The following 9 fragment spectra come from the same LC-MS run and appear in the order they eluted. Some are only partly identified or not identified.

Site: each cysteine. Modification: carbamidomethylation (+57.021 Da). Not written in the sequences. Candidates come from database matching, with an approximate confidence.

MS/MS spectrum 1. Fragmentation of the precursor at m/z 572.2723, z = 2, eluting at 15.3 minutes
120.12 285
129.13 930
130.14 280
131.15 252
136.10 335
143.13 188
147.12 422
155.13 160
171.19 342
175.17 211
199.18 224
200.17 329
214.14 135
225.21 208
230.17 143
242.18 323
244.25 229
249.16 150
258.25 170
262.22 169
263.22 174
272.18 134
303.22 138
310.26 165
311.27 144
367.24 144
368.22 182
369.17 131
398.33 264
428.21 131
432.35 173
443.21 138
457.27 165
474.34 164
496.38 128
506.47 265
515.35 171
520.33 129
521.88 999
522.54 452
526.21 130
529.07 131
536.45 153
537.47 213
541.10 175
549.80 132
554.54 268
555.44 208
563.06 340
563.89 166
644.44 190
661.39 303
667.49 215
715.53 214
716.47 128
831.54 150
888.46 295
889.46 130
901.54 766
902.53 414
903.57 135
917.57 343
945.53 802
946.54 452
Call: TPGGGLNDEAGR, probable, 95%
Chemical formula: C45H74N16O19
Monoisotopic mass: 1142.5316 Da
Ions assigned:
y11++ 521.88
y10 945.53
y10 isotope 946.54
a2 171.19
p-H2O++ 563.06
y6 661.39
y9 888.46
b2 199.18
y1 175.17
y4 432.35
y8 831.54
y3 303.22
y2-H2O 214.14
y9 isotope 889.46

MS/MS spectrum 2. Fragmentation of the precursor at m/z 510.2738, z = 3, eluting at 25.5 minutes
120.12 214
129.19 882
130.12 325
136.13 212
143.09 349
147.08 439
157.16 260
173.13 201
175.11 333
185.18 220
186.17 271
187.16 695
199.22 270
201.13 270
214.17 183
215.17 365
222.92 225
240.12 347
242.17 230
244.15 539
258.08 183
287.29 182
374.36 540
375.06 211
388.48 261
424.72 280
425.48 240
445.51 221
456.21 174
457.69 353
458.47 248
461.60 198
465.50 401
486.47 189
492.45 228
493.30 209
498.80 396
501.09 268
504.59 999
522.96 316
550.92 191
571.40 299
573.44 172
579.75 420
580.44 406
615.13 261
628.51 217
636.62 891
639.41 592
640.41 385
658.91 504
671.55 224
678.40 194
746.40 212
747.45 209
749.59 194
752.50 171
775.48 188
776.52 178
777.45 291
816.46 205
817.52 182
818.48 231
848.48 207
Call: EQLNDKIDELRR, probable, 90%
Chemical formula: C63H109N21O23
Monoisotopic mass: 1527.8005 Da
Ions assigned:
p-H2O+++ 504.59
y10++ 636.62
y9++ 579.75
y7++ 465.50
b2-H2O 240.12
y1 175.11
y8++ 522.96
b2 258.08
y4++ 287.29
y4 573.44

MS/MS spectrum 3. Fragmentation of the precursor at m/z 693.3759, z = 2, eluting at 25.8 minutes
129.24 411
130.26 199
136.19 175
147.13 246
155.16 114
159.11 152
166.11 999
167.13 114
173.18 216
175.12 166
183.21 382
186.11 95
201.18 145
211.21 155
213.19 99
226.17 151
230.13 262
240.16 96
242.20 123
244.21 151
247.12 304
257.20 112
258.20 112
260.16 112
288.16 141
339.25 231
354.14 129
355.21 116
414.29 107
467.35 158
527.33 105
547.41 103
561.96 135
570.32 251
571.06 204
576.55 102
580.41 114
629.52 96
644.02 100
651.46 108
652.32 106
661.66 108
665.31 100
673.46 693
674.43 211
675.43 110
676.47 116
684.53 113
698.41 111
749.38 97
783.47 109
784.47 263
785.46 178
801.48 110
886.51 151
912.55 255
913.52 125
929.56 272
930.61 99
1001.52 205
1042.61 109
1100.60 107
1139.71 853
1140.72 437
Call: VM[+15.9949]PIQQPSTQIK, secure, 99%
Chemical formula: C60H104N16O19S
Monoisotopic mass: 1384.7384 Da
Ions assigned:
y10 1139.71
y6 673.46
y10 isotope 1140.72
y1-H2O 129.24
b2 247.12
y8 929.56
y7-NH3 784.47
y8-NH3 912.55
y1 147.13
y6 isotope 674.43
y8-NH3 isotope 913.52
y2-H2O 242.20
p-H2O++ 684.53
y2 260.16
y7 801.48
y9 1042.61
y7-H2O 783.47
y11++ 644.02
y8 isotope 930.61

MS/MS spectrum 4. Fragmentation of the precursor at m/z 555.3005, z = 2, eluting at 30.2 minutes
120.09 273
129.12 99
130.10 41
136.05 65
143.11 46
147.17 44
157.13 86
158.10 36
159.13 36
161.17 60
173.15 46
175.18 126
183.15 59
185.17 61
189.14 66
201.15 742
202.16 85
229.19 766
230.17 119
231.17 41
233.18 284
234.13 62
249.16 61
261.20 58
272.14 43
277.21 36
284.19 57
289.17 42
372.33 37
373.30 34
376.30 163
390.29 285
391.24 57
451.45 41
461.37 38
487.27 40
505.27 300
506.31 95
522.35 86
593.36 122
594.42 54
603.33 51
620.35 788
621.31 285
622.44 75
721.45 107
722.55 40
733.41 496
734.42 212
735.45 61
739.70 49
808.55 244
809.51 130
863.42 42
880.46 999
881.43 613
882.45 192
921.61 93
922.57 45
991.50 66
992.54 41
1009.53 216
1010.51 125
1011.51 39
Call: TSLSQAALYR, probable, 90%
Chemical formula: C48H80N14O16
Monoisotopic mass: 1108.5877 Da
Ions assigned:
y4-NH3 or y9++ 505.27
y7 808.55
y7 isotope 809.51
y1 175.18
y5 593.36
y6 721.45
y8 921.61
y1-H2O 157.13
y4 522.35
b2 189.14
y9-NH3 991.50
imm. Y 136.05
a2 161.17
b3-H2O 284.19
y5 isotope 594.42
y8 isotope 922.57
y9-NH3 isotope 992.54
y3 451.45
y6 isotope 722.55
y8++ 461.37

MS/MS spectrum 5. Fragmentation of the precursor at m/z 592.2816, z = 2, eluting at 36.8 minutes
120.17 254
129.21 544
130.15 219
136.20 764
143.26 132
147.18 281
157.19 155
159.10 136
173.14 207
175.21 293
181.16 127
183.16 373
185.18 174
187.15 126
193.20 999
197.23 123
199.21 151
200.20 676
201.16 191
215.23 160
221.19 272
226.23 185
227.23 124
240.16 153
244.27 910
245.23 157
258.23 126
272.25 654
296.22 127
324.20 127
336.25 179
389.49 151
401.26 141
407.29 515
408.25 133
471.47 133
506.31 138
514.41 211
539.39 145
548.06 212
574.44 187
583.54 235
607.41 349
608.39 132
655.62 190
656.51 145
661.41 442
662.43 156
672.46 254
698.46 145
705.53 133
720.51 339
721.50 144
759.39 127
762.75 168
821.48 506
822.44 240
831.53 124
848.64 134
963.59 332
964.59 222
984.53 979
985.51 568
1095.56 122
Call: AQYCFIEPR, secure, 99%
Chemical formula: C53H78N14O15S
Monoisotopic mass: 1182.5492 Da
Ions assigned:
y7 984.53
imm. Y 136.20
b2 200.20
y2 272.25
y7 isotope 985.51
y6 821.48
y5 661.41
b2-NH3 183.16
y1 175.21
imm. F 120.17
y6 isotope 822.44
p-H2O++ 583.54
y4 514.41
y5 isotope 662.43
y1-H2O 157.19
y3 401.26
b4-NH3 506.31
y8-NH3 1095.56

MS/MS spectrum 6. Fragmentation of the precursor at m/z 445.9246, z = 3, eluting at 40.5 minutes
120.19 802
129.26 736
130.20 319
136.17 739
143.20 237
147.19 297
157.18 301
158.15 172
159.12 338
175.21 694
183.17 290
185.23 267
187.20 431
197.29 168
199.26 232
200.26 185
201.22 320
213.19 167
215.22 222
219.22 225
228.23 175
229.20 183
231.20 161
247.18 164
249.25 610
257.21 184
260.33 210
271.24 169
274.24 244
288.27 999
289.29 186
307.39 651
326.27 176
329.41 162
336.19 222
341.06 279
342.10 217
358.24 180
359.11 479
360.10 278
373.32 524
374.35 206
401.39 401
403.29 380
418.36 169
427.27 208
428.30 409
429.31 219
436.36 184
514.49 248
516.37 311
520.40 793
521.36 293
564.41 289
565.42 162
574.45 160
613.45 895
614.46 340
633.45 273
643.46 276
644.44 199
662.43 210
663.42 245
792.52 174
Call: STGKDITLFVVR, probable, 85% or another sequence or form, outside chance, 15%
Chemical formula: C60H102N16O18
Monoisotopic mass: 1334.7558 Da
Ions assigned:
imm. F 120.19
y4 520.40
y1 175.21
y3 373.32
y1-H2O 157.18
y4 isotope 521.36
y5 633.45
y2 274.24
y2-NH3 257.21
b3-H2O 228.23
y10++ 574.45

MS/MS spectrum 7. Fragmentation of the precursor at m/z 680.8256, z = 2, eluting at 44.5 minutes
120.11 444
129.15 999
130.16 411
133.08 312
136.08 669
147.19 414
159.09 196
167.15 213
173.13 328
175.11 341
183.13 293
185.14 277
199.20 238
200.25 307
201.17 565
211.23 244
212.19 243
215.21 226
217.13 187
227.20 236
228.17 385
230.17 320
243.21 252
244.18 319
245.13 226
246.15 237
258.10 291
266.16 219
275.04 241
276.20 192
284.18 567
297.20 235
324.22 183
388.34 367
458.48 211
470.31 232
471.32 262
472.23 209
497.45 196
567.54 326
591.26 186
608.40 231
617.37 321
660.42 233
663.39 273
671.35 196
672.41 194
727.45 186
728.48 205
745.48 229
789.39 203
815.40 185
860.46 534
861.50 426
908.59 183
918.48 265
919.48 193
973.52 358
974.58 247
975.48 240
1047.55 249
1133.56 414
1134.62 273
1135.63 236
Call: LNCLDQFWHK, secure, 99%
Chemical formula: C62H89N17O16S
Monoisotopic mass: 1359.6394 Da
Ions assigned:
y1-H2O 129.15
y2 284.18
y6 860.46
imm. F 120.11
y1 147.19
y8 1133.56
b2 228.17
b3 388.34
y7 973.52
y8++ 567.54
y4 617.37
a2 200.25
y8 isotope 1134.62
y7 isotope 974.58
b2-NH3 211.23
y3 470.31
y5 745.48
y2-H2O 266.16
imm. W 159.09
y5-H2O or b6-NH3 727.45

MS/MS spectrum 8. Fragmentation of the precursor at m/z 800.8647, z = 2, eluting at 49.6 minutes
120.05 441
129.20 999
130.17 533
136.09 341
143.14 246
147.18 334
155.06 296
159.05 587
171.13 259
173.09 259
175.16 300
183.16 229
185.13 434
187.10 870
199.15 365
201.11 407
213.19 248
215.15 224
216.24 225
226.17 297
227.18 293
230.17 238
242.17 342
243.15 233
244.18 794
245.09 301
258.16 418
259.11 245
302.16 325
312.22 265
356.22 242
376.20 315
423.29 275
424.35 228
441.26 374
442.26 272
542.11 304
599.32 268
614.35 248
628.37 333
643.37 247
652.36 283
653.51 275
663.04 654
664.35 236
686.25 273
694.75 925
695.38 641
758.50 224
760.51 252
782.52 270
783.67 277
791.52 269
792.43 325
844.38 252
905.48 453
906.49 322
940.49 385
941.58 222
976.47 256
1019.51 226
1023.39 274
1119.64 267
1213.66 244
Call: unassigned

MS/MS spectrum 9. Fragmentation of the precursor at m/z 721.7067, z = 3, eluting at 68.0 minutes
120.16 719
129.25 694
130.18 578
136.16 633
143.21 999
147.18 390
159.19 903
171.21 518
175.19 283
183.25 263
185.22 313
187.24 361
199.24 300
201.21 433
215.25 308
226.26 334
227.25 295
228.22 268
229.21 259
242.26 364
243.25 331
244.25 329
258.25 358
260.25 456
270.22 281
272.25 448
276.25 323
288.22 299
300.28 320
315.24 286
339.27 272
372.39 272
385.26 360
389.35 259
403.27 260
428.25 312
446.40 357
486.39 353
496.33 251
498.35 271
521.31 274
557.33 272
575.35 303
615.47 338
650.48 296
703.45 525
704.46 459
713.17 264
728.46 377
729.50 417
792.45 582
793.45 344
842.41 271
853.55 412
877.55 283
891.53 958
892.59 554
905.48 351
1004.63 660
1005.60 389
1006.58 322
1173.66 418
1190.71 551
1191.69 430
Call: GITWGEDTLWIYLENPKK, secure, 98%
Chemical formula: C102H151N23O29
Monoisotopic mass: 2162.1048 Da
Ions assigned:
a2 143.21
y7 891.53
imm. W 159.19
y8 1004.63
imm. Y 136.16
y7 isotope 892.59
y9 1190.71
b2 171.21
b3 272.25
y9 isotope 1191.69
y14++ 853.55
y1 147.18
y8 isotope 1005.60
y6 728.46
y7++ 446.40
y4 486.39
y5 615.47
y3 372.39
b8-H2O 842.41

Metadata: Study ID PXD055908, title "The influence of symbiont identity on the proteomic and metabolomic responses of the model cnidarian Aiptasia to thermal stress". The sample analysed here came from Exaiptasia diaphana. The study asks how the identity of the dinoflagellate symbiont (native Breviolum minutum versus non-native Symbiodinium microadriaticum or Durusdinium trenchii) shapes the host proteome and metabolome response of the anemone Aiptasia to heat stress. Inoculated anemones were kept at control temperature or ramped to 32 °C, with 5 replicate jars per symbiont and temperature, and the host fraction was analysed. Sample conditions: material: host tissue fraction (symbionts removed). Digestion: trypsin. Run on Orbitrap Fusion Lumos, fragmented with HCD. MS2 resolution: low (0.5 m/z tolerance).